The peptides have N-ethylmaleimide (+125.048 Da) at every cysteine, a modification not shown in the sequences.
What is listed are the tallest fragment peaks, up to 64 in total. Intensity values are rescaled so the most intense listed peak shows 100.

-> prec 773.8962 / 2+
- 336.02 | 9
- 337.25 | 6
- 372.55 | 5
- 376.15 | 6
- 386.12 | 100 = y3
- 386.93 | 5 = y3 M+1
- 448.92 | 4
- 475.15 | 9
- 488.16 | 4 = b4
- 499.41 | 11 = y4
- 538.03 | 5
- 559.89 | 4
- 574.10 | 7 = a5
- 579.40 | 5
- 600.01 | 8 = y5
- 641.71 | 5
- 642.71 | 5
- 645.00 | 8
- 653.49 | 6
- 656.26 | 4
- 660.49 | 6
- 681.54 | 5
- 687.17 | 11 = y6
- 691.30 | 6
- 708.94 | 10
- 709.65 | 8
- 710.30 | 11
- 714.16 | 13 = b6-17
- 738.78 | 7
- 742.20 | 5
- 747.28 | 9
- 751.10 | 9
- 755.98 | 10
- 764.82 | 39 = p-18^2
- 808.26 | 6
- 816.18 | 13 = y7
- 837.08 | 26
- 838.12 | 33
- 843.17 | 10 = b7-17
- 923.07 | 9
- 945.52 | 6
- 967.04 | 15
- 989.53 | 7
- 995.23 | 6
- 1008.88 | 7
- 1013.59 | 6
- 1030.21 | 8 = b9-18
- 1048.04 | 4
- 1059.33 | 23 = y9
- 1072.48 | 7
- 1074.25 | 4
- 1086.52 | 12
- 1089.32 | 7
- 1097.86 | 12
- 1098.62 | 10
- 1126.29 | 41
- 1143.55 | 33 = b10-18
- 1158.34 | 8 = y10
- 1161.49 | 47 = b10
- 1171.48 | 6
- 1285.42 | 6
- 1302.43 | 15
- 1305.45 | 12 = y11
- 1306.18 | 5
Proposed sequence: QLFVNEESTIPNR (99%)
Mods: none
Chemical formula: C67H107N19O23
Calculated mass: 1545.7787 Da
Explained intensity: 46%
Bonds covered: 8 of 12
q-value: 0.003
Source protein: Polymeric immunoglobulin receptor (Pigr, O70570)
Precursor neutral mass: 1545.778 Da
Cleavage: one end was not made by the enzyme
Residues the ladder does not order: Q1-L2, N5-E6, P11-R13

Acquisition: The digest was prepared with trypsin. Precursors were fragmented using CID; instrument: Orbitrap Fusion Lumos. Low-resolution MS/MS; allow 0.5 m/z on fragment masses.